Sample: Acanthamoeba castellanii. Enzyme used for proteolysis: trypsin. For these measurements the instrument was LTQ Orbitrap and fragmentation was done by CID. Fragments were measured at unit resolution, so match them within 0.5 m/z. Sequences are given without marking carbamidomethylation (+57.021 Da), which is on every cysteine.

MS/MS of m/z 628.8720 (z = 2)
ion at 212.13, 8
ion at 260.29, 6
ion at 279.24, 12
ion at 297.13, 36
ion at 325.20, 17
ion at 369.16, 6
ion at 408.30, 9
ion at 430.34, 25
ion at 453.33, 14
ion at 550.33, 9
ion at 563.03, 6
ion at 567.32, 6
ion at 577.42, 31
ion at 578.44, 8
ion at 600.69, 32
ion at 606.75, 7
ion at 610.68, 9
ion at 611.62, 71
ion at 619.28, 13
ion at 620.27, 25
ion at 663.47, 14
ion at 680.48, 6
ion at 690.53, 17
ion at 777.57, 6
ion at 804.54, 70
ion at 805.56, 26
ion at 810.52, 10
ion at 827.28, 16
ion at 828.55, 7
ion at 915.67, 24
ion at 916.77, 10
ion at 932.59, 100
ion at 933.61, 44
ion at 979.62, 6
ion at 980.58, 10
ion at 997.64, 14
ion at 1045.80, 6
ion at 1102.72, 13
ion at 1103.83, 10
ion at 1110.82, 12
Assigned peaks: {"260.29": "y2 +LK", "430.34": "y4 +GL", "577.42": "y5 +F", "690.53": "y6 +L", "804.54": "y7 +N", "932.59": "y8 +Q", "1045.80": "y9 +I", "1102.72": "y10 +G", "600.69": "y11(2+) +P", "212.13": "b3 +GPG", "325.20": "b4 +I", "453.33": "b5 +Q", "567.32": "b6 +N", "680.48": "b7 +L", "997.64": "b10 +FGL", "1110.82": "b11 +L", "915.67": "y8-NH3", "550.33": "b6-NH3", "663.47": "b7-NH3", "810.52": "b8-NH3", "979.62": "b10-H2O", "980.58": "b10-NH3", "578.44": "y5 isotope", "805.56": "y7 isotope", "916.77": "y8-NH3 isotope", "933.61": "y8 isotope", "1103.83": "y10 isotope"}
Peptide: GPGIQNLFGLLK
How sure: near certain
PTMs: none; Calculated monoisotopic mass: 1255.7289 Da; Share of listed intensity explained: 71%; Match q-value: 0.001; Source protein: Inosineuridine preferring nucleoside hydrolase family protein (ACA1_101060, L8GG65); Precursor neutral mass: 1255.729 Da